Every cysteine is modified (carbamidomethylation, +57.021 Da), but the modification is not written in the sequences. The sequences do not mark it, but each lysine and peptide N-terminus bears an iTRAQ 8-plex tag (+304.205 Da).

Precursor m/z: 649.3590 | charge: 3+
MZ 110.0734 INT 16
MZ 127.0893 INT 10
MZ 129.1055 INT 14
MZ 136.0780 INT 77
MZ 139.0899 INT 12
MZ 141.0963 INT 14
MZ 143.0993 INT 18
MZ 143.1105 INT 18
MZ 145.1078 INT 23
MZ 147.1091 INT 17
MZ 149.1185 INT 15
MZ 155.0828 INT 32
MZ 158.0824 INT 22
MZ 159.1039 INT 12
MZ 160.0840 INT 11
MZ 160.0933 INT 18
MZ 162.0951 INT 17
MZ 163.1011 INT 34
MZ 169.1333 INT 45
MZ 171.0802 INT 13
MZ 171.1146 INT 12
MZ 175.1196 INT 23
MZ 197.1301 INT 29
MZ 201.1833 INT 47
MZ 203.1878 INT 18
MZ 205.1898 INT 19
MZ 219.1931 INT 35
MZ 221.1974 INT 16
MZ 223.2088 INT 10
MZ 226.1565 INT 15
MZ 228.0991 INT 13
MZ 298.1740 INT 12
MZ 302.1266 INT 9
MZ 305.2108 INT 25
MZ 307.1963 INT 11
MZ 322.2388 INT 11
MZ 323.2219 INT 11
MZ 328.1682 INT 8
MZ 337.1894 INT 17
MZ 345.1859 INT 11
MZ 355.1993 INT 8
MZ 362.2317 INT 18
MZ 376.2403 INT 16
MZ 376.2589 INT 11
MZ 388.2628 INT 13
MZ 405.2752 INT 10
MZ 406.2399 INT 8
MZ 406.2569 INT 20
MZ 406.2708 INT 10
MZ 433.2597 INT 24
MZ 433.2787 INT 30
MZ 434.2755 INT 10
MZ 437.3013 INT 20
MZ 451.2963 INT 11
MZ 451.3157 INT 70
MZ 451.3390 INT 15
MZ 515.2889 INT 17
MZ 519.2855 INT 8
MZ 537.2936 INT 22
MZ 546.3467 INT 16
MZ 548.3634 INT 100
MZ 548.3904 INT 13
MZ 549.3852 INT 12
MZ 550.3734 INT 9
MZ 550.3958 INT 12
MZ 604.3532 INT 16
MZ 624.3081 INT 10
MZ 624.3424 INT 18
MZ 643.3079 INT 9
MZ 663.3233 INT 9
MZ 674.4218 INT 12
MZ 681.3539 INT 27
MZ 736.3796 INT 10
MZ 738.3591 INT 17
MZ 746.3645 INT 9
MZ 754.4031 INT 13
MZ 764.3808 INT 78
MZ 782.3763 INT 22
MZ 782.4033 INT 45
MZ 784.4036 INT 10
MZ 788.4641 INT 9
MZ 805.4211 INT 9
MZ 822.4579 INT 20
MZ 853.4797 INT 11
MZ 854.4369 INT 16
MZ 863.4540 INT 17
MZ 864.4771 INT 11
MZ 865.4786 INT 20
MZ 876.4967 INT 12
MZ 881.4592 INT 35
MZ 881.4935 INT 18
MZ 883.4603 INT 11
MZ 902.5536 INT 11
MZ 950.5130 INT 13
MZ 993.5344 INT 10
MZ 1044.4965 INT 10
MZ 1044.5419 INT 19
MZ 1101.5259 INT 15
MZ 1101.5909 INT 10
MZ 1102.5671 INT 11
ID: TMSGTVYGPVTPK, probability 90%
PTMs: only the fixed ones | Molecular formula: C73[13C]14H144N20[15N]2O25S | Precursor error: -13.0 ppm | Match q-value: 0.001 | Protein: SRCR domain-containing protein (PRSS12, A0ABI7X0T3) | Neutral mass: 1945.055 Da | Residues the ladder does not order: P9-T11
Fragment matches:
ion	m/z
y2	548.3634
b5-H2O	764.3808
imm Y	136.0780
y1	451.3157
b5	782.4033
b6	881.4592
b4	681.3539
cleaved tag	305.2108
b2	537.2936
b1	406.2569
b7	1044.5419
b3	624.3424
b6-H2O	863.4540
b8	1101.5259
a5	754.4031
internal-PVT	298.1740
y6	902.5536
b2-H2O	519.2855

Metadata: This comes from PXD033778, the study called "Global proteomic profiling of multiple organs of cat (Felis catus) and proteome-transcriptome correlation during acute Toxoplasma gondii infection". The sample under study is from Felis catus. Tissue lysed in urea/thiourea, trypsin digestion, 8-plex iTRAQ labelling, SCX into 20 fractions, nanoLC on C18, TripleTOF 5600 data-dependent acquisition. Recorded for this sample: time: 7 days post-infection. The sample was digested using trypsin. The experiment used TripleTOF 5600 as its mass spectrometer.